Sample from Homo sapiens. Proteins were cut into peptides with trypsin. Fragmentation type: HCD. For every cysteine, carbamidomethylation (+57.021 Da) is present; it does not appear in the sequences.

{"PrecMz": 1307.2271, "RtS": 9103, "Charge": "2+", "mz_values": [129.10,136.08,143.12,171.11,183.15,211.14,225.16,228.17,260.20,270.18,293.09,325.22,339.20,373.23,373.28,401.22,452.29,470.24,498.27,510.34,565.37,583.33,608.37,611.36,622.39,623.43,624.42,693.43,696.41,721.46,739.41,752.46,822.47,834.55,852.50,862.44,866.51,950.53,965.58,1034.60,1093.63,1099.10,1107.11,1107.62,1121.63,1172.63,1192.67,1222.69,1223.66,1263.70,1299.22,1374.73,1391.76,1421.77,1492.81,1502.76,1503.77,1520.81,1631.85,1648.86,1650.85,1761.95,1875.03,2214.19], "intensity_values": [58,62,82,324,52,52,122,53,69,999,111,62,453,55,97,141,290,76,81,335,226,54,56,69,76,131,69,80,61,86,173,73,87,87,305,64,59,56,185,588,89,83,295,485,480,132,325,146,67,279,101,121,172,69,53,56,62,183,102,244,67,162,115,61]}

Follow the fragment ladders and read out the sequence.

The precursor, m/z 1307.2271 with charge state 2+, has neutral mass 2612.440 Da.

y series, read from the C-terminus, beginning at water plus a proton (19.018):
y2 260.20: +241.18 = a gap that fits K + L/I (order open)
y3 373.28: +113.08 = L/I
y4 510.34: +137.06 = H
y5 623.43: +113.09 = L/I
y6 752.46: +129.03 = E
y(n) 1034.60: +282.14 = a gap, left open
y(n) 1121.63: +87.03 = S
y(n) 1192.67: +71.04 = A
y(n) 1263.70: +71.03 = A
y(n) 1391.76: +128.06 = Q
y(n) 1520.81: +129.05 = E
y(n) 1648.86: +128.05 = Q
y(n) 1761.95: +113.09 = L/I
y(n) 1875.03: +113.08 = L/I
Last y -> MH+ (whole peptide): 738.42 = a gap, left open

Start at 1.007 (a proton) and follow the b series from the N-terminus:
b2 171.11: +170.10 = a gap that fits A + V, or G + L/I (order open)
b3 270.18: +99.07 = V
b4 401.22: +131.04 = M
b5 498.27: +97.05 = P
b6 611.36: +113.09 = L/I
b7 739.41: +128.05 = Q
b8 852.50: +113.09 = L/I
b9 965.58: +113.08 = L/I
b11 1222.69: +257.11 = a gap that fits A + W, or E + Q (order open)
b13 1421.77: +199.08 = a gap that fits A + Q (order open)
b14 1492.81: +71.04 = A

What the steps support is [170.10]VMPLQLLQEQAAS[282.14]ELHL[241.18]; they leave the rest open. L is written for L/I.

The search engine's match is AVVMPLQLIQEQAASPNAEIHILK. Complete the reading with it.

Gap 170.10 -> AV (170.106)
Gap 282.14 -> PNA (282.133)
Gap 241.18 -> LK (241.179)
Its calculated mass is 2612.436 Da, and the precursor gives 2612.440.

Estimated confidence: very high, 99%
Interpreted peaks:
270.18	b3
1034.60	y9
1107.62	y20^2+ 13C
1121.63	y10
339.20	int PLQ
510.34	y4
1192.67	y11
171.11	b2
852.50	b8
1107.11	y20^2+
452.29	int PLQL
1263.70	y12
1648.86	y15
565.37	int PLQLI
965.58	b9
1520.81	y14
739.41	b7
1391.76	y13
1761.95	y16
1222.69	b11
401.22	b4
1172.63	y21^2+
623.43	y5
1374.73	y13-17
1875.03	y17
1631.85	y15-17
373.28	y3
143.12	a2
498.27	b5
693.43	int PLQLIQ
470.24	int MPLQ
752.46	y6
1421.77	b13
260.20	y2
611.36	b6
1503.77	y14-17
129.10	y1-18
373.23	a4
1492.81	b14
211.14	int PL
183.15	int PL-28